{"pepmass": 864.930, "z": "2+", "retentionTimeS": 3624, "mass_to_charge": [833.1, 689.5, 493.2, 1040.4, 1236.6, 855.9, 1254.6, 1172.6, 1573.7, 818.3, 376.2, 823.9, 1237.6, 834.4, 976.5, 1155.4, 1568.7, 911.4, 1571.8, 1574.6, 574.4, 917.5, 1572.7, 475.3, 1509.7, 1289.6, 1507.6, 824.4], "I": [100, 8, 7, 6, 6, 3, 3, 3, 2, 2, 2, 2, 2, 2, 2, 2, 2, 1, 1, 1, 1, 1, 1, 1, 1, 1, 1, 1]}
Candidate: [TMTpro]-AVVDEVGM[Oxidation]DGFNR (prob. 99%)
PTMs: a TMTpro tag on the N-terminus and oxidation on M8 | Matched intensity: 25% | Bond coverage: 7 of 12 | Protein match: Putative hydrolase (KY5_4448, A0A291QD76) | Protein's organism: Streptomyces formicae
Fragment matches: b1 = 376.2 | y4 = 493.2 | b3 = 574.4 | b4 = 689.5 | b5 = 818.3 | precursor-H2O²⁺ = 855.9 | b6 = 917.5 | y9 = 1040.4 | b9 = 1236.6 | y11 = 1254.6

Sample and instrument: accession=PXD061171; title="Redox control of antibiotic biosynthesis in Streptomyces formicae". The analysed material came from Streptomyces formicae. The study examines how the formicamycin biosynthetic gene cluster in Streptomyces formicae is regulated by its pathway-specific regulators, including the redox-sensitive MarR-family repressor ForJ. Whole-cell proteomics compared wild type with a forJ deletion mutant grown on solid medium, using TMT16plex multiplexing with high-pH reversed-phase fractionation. Recorded for this sample: material: whole-cell biomass; medium: SFM agar; time: 5 days growth. The peptides result from digestion with trypsin. Fragmentation: CID; instrument: Orbitrap Eclipse. Fragment m/z values are accurate only to about 0.5.